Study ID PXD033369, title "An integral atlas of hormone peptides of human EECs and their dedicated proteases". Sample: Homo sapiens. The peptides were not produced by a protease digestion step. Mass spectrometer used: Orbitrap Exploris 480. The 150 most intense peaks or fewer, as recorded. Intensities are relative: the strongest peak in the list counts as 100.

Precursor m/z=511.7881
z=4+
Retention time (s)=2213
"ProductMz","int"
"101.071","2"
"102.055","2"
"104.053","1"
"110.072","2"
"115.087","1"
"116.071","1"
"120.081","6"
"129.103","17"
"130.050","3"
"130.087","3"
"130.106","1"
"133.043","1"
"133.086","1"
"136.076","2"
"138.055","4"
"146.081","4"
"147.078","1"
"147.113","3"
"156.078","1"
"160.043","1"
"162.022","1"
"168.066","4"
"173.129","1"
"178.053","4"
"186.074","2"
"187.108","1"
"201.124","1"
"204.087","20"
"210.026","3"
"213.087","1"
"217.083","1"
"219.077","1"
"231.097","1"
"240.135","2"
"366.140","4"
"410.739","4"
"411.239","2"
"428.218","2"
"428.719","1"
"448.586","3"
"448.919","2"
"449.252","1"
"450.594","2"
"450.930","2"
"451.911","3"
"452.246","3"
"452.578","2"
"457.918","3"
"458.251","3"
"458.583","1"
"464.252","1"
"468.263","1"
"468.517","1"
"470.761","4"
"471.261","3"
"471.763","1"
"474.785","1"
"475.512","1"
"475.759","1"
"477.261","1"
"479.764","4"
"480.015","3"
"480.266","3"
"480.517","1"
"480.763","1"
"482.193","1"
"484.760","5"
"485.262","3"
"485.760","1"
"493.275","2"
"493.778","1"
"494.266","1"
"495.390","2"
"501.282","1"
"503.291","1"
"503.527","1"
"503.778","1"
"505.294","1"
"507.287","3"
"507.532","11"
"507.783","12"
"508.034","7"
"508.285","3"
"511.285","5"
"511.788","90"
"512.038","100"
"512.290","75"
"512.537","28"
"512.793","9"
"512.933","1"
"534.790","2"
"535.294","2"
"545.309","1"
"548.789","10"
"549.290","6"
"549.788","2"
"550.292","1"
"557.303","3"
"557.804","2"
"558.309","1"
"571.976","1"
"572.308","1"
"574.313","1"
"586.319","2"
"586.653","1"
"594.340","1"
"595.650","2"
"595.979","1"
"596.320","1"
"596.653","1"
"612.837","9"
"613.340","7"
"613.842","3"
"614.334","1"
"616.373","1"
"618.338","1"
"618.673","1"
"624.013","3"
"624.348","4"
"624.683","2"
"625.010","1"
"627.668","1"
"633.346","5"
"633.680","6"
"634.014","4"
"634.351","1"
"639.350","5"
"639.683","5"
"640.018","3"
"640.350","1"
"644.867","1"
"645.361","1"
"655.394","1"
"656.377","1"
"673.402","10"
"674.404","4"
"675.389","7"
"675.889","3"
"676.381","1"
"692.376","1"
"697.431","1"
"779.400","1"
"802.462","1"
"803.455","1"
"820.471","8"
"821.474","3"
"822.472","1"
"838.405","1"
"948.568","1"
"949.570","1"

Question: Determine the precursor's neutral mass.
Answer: 2043.123 Da = 4 × (m/z − 1.00728).

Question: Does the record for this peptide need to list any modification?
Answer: Yes, it carries cyclisation to pyroglutamate on the N-terminus and carbamidomethylation on C5.

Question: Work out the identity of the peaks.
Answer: 147.113 (y1 +K), 616.373 (y5), 673.402 (y6 +G), 820.471 (y7 +F), 410.739 (y7^2), 948.568 (y8 +K), 474.785 (y8^2), 428.218 (b7^2), 484.760 (b8^2 +I), 548.789 (b9^2 +Q), 612.837 (b10^2 +K), 457.918 (b11^3 +F), 779.400 (b13^2 +GE), 571.976 (b14^3 +R), 595.650 (b15^3 +A), 633.346 (b16^3 +L), 129.103 (y1-H2O), 130.087 (y1-NH3), 655.394 (y6-H2O), 656.377 (y6-NH3), 802.462 (y7-H2O), 838.405 (b7-NH3), 475.759 (b8-H2O^2), 507.287 (precursor-H2O^4), 507.532 (precursor-NH3^4), 511.788 (precursor^4), 101.071 (immonium Q), 102.055 (immonium E), 120.081 (immonium F), 133.043 (immonium C(cam)), 130.106 (y1-H2O isotope), 411.239 (y7^2 isotope), 428.719 (b7^2 isotope), 458.251 (b11^3 isotope), 458.583 (b11^3 2nd isotope), 485.262 (b8^2 isotope), 485.760 (b8^2 2nd isotope), 507.783 (precursor-NH3^4 isotope), 508.034 (precursor-NH3^4 2nd isotope), 508.285 (precursor-NH3^4 3rd isotope), 512.038 (precursor^4 isotope), 512.290 (precursor^4 2nd isotope), 512.537 (precursor^4 3rd isotope), 549.290 (b9^2 isotope), 549.788 (b9^2 2nd isotope), 550.292 (b9^2 3rd isotope), 572.308 (b14^3 isotope), 613.340 (b10^2 isotope), 613.842 (b10^2 2nd isotope), 633.680 (b16^3 isotope), 634.014 (b16^3 2nd isotope), 634.351 (b16^3 3rd isotope), 674.404 (y6 isotope), 821.474 (y7 isotope), 822.472 (y7 2nd isotope), 949.570 (y8 isotope)

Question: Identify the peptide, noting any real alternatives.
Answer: [-17.0265]-QRLRC[+57.0215]ASIQKFGERALK
Estimated probability: 99%

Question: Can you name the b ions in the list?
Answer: b7, b8, b9, b10, b11, b13, b14, b15 and b16.